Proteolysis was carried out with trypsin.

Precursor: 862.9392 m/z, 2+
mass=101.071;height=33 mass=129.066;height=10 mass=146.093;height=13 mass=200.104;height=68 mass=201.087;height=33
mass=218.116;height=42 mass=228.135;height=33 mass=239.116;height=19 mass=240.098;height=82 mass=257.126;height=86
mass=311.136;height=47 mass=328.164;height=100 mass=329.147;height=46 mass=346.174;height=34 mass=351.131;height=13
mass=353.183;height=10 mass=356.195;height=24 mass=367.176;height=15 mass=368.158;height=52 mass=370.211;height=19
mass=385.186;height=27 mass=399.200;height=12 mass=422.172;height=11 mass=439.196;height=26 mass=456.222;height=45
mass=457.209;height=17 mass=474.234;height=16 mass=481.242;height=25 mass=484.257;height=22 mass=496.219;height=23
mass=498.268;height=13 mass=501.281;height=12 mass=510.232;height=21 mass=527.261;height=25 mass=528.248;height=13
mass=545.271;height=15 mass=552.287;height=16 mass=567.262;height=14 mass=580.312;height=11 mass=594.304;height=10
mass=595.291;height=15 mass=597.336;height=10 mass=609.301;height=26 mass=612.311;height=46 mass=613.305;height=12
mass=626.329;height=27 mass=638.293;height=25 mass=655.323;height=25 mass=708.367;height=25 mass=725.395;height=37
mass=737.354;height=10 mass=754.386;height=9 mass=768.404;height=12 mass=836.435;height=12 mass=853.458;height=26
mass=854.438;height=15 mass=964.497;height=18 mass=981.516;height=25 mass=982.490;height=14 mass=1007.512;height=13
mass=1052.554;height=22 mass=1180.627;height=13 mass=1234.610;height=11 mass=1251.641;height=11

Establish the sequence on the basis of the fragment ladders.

Neutral mass 1723.864 Da (precursor m/z 862.9392, 2+).

From the C-terminus, the y series, with water plus one proton (19.018) as its origin:
y2 218.116: +199.098 = a gap, perhaps A + Q
y3 346.174: +128.058 = Q
y4 474.234: +128.060 = Q
y5 545.271: +71.037 = A
Whole peptide (MH+) minus the last y ion: 1179.60 = unidentified residues

Stepping through the b ions from the N-terminus, beginning from a proton (1.007):
b2 228.135: +227.128 = a gap, perhaps A + R, or L/I + N, or Q + V
b3 356.195: +128.060 = Q
b4 484.257: +128.062 = Q
b5 612.311: +128.054 = Q
b6 725.395: +113.084 = L/I
b7 853.458: +128.063 = Q
b8 981.516: +128.058 = Q
b9 1052.554: +71.038 = A
b11 1251.641: +199.087 = a gap, perhaps A + Q

Between the cleavages of b 1052.554 and y 545.271, by the precursor mass: 128.05 = Q

Sequence with mass gaps: <gap 227.128>QQQLQQAQAQQ<gap 199.098>. I and L are not distinguished.

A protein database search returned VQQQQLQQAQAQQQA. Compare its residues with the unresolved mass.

Gap 227.128 -> VQ (227.127)
Gap 199.098 -> QA (199.096)
The whole peptide comes to 1723.860 Da, against 1723.864 measured.

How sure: secure, 99%
Identified fragments: 101.071 -> immonium Q | 200.104 -> y2-H2O+ | 201.087 -> y2-NH3+ | 218.116 -> y2+ | 228.135 -> b2+ | 328.164 -> y3-H2O+ | 329.147 -> y3-NH3+ | 346.174 -> y3+ | 356.195 -> b3+ | 370.211 -> internal QQL | 385.186 -> internal QQQ | 399.200 -> internal QAQA | 456.222 -> y4-H2O+ | 457.209 -> y4-NH3+ | 474.234 -> y4+ | 484.257 -> b4+ | 498.268 -> internal QQQL | 528.248 -> y5-NH3+ | 545.271 -> y5+ | 594.304 -> b5-H2O+ | 595.291 -> b5-NH3+ | 612.311 -> b5+ | 708.367 -> b6-NH3+ | 725.395 -> b6+ | 836.435 -> b7-NH3+ | 853.458 -> b7+ | 964.497 -> b8-NH3+ | 981.516 -> b8+ | 1052.554 -> b9+ | 1251.641 -> b11+